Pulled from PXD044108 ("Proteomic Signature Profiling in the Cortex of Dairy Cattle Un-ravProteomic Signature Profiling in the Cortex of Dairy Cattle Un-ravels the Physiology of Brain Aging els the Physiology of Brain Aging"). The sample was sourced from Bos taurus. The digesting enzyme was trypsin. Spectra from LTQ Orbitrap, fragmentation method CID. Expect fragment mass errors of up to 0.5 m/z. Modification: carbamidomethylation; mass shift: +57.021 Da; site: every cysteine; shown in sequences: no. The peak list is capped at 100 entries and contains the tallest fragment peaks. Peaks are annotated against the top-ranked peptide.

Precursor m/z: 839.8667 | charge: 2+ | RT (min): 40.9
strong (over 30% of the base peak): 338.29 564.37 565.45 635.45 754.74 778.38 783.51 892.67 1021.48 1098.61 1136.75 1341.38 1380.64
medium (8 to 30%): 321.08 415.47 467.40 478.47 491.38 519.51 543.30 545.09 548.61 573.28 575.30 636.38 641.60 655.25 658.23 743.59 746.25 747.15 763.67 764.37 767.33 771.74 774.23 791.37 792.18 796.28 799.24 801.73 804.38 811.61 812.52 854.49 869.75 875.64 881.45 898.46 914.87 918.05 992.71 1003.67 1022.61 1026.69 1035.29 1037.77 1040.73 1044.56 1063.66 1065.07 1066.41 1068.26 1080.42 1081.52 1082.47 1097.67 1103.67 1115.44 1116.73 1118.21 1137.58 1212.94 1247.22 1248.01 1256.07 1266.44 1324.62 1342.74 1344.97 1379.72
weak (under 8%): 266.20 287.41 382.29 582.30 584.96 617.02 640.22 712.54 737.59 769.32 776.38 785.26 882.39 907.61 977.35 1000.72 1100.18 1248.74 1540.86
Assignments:
mz,ion
564.37,y4
338.29,y2
1021.48,y8
754.74,y12(2+)
635.45,y5
1136.75,y9
892.67,y7
565.45,y4 isotope
1098.61,b10-17
1379.72,y11
763.67,y6
1044.56,b9
1115.44,b10
658.23,b6
1022.61,y8 isotope
1097.67,b10-18
1137.58,y9 isotope
636.38,y5 isotope
543.30,b5
1324.62,b12-17
467.40,y3
415.47,b4
898.46,b8-18
640.22,b6-18
769.32,b7-18
Putative IDs:
1. NGKDQDEEQAPEYR, probability 98%
Modified residues: none; Theoretical neutral mass: 1677.7231 Da; Precursor error: -2.5 ppm; Intensity explained: 45%; Source protein: Myelin-oligodendrocyte glycoprotein (MOG, P55803); Protein positions: 81-94; Taxon: Bos taurus